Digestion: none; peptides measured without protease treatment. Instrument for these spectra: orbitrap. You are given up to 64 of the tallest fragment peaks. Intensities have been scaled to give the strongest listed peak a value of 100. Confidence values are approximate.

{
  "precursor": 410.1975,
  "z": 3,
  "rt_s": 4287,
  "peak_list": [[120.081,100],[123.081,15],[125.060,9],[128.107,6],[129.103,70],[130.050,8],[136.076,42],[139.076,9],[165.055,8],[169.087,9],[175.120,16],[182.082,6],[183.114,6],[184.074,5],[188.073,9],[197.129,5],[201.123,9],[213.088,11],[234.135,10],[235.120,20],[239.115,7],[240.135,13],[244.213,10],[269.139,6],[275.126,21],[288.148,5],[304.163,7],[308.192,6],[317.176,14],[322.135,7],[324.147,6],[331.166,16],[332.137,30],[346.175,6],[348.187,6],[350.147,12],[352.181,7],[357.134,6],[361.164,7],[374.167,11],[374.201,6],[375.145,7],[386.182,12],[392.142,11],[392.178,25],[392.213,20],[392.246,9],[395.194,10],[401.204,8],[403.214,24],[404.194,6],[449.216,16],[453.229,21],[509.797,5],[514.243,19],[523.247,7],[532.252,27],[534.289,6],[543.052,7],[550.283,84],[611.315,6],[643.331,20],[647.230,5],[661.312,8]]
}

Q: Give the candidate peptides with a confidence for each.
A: HPDVTEPMRF, confident, 99%

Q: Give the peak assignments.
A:
mz,ion
453.229,y3
550.283,y4
235.120,b2
350.147,b3
449.216,b4
532.252,b9^2
661.312,y5-H2O
332.137,b3-H2O
523.247,b9-H2O^2
404.194,precursor-H2O^3
514.243,int. EPMR
120.081,imm. F

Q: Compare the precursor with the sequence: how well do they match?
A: Taking 410.1975 as the calculated m/z, the error equals 0.0 ppm.

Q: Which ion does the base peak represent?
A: Peak at m/z 120.081, assigned imm. F: the immonium ion of phenylalanine.

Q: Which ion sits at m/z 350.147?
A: Ion: b3. m/z: 350.147. Corresponds to the first 3 residues (HPD), charge 1+.